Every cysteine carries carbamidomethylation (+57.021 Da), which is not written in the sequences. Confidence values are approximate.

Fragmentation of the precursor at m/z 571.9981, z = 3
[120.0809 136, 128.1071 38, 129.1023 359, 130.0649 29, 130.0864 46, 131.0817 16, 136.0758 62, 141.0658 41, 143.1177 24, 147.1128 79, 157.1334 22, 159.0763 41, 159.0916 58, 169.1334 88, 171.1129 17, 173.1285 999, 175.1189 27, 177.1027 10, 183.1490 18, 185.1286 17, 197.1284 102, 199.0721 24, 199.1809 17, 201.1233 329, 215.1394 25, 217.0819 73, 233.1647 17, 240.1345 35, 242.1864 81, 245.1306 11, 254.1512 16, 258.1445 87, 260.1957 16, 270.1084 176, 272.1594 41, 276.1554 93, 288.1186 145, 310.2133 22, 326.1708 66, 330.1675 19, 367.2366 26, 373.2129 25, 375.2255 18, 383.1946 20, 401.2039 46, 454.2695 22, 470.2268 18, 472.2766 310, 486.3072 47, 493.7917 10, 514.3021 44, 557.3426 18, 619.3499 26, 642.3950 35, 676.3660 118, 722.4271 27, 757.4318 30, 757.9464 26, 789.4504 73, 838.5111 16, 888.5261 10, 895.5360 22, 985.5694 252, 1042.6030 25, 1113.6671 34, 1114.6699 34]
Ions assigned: 173.1285 -> a2, 129.1023 -> y1-H2O, 201.1233 -> b2, 472.2766 -> y4, 985.5694 -> y9, 270.1084 -> ASE-H2O internal, 288.1186 -> ASE internal, 120.0809 -> F immonium, 676.3660 -> y6, 197.1284 -> PV internal, 276.1554 -> y2, 169.1334 -> PV-CO internal, 258.1445 -> y2-H2O, 242.1864 -> IK internal, 147.1128 -> y1, 217.0819 -> SE internal, 789.4504 -> y7, 326.1708 -> PVE internal, 130.0864 -> y1-NH3, 401.2039 -> LASE internal, 514.3021 -> PVIGF internal, 159.0763 -> AS internal, 272.1594 -> b3, 141.0658 -> AS-H2O internal, 1114.6699 -> y10 isotope, 1113.6671 -> y10, 757.4318 -> y14^2+, 619.3499 -> y5, 367.2366 -> PVIG internal, 143.1177 -> IG-CO internal, 199.0721 -> SE-H2O internal, 310.2133 -> PVI internal, 454.2695 -> y4-H2O, 157.1334 -> LA-CO internal, 330.1675 -> SEI internal, 375.2255 -> y3, 470.2268 -> b5-H2O, 557.3426 -> y10^2+, 171.1129 -> IG internal, 185.1286 -> LA internal, 254.1512 -> b3-H2O, 131.0817 -> AS-CO internal, 245.1306 -> FP internal, 888.5261 -> y8
Peptide: SLASEIKPVIGFPVEK
Confidence: confident
Calculated mass: 1712.9713 Da
Explained intensity: 88%
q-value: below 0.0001
Observed mass: 1712.972 Da
Order not shown by the fragments: S1-L2, S4-I6

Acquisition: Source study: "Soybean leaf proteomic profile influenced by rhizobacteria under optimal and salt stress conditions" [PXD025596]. Sample: Glycine max. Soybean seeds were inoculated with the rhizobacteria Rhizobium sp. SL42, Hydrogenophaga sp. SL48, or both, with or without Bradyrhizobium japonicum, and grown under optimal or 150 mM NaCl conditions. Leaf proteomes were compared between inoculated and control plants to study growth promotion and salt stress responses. Sample details: material: leaf; setting: growth chamber, vermiculite; time: 28 days after planting. Digestion of the proteins employed trypsin. MS instrument: Q Exactive HF.